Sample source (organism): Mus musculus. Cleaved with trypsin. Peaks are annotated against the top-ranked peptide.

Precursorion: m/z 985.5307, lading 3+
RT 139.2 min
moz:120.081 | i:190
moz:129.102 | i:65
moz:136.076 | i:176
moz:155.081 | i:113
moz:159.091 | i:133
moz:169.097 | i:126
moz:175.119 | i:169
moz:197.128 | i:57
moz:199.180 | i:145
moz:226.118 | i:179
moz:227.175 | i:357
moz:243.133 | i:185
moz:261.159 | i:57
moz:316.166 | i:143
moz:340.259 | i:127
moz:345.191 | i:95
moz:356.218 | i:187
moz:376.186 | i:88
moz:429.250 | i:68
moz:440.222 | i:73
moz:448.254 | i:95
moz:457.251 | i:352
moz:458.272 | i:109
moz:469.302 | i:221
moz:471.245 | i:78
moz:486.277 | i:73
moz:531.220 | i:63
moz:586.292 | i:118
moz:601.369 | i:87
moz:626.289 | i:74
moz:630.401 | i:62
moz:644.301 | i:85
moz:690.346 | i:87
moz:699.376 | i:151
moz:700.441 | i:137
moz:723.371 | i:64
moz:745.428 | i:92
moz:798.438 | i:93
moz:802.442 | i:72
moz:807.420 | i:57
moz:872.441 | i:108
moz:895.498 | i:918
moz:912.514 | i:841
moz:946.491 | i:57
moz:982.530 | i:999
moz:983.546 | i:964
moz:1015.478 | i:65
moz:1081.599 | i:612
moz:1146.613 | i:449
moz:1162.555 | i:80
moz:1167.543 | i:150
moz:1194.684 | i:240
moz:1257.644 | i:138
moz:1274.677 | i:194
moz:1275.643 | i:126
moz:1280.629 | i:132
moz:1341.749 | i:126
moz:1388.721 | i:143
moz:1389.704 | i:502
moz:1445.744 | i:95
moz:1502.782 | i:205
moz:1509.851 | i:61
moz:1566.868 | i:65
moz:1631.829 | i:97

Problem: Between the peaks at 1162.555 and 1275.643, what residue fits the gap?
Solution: Between the peaks lies a gap of 113.088, matching leucine or isoleucine (L/I), for which the residue mass is 113.084.

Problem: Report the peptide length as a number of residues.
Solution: 26 residues long.

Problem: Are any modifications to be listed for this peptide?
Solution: Nope.

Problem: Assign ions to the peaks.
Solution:
m/z 175.12: y1 +R
m/z 457.25: y4 +PNA
m/z 586.29: y5 +E
m/z 699.38: y6 +L
m/z 798.44: y7 +V
m/z 895.50: y8 +P
m/z 448.25: y8^2
m/z 982.53: y9 +S
m/z 1081.60: y10 +V
m/z 1194.68: y11 +L
m/z 1341.75: y12 +F
m/z 1509.85: y14 +PA
m/z 1566.87: y15 +G
m/z 531.22: b4
m/z 644.30: b5 +I
m/z 1015.48: b8 +DKQ
m/z 1162.56: b9 +F
m/z 1275.64: b10 +L
m/z 1388.72: b11 +L
m/z 1445.74: b12 +G
m/z 723.37: b12^2
m/z 807.42: b14^2 +PA
m/z 440.22: y4-17
m/z 626.29: b5-18
m/z 872.44: b15-17^2
m/z 155.08: GP internal
m/z 169.10: PA internal
m/z 197.13: PV internal
m/z 199.18: LL-28 internal
m/z 226.12: GPA internal
m/z 227.18: LL internal
m/z 243.13: LE internal
m/z 261.16: FL internal
m/z 316.17: PAF internal
m/z 429.25: PAFL internal
m/z 120.08: imm F
m/z 159.09: imm W

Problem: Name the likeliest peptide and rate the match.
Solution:
#1 ETWNIDKQFLLGPAFLVSPVLEPNAR - very strong

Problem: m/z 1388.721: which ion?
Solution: m/z 1388.721 is identified as b11, representing the first 11 residues (ETWNIDKQFLL), charge 1+.

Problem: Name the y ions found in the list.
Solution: y1, y4, y5, y6, y7, y8, y9, y10, y11, y12, y14 and y15.

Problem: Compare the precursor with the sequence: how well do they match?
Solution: Using the theoretical m/z of 985.5307, one obtains an error of 0.0 ppm.